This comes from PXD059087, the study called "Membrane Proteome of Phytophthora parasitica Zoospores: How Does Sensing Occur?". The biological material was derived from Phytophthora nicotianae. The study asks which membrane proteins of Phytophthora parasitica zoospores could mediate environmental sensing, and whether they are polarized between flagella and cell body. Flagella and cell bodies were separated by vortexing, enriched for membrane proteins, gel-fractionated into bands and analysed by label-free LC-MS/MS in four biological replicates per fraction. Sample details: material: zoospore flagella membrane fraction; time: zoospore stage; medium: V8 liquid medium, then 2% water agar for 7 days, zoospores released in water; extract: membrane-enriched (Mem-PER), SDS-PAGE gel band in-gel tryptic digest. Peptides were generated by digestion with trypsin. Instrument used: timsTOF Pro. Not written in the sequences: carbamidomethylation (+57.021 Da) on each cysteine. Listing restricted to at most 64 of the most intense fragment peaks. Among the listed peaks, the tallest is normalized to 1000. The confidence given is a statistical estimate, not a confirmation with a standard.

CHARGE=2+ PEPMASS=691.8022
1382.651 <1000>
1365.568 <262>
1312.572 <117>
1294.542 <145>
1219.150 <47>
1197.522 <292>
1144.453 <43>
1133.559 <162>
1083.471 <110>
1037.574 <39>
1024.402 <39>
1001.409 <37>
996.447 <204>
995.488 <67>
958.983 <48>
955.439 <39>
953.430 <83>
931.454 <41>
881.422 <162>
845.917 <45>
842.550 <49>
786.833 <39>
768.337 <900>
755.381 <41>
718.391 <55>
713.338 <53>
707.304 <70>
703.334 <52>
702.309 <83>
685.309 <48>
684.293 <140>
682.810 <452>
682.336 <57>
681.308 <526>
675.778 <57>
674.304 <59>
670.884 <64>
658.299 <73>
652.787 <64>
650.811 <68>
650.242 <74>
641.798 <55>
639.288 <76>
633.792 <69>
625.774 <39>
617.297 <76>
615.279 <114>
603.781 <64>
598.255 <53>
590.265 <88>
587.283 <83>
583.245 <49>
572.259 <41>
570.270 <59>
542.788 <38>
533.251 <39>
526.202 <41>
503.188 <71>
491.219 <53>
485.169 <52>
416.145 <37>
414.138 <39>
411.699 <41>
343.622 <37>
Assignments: 681.308 y5, 768.337 y6, 881.422 y7, 996.447 y8, 1083.471 y9, 1197.522 y10, 615.279 b6, 702.309 b7, 590.265 y10-H2O²⁺, 1294.542 y11-NH3, 485.169 b5-NH3, 598.255 b6-NH3, 684.293 b7-H2O, 587.283 a6, 682.810 prec-H2O²⁺
Ranking:
- ANNSDISPFM[Oxidation]DR, probability 0.99
Theoretical neutral mass: 1381.5932 Da | Backbone bonds with an ion: 6 of 11 | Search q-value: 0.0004 | Order taken from the database: A1-N2, P8-R12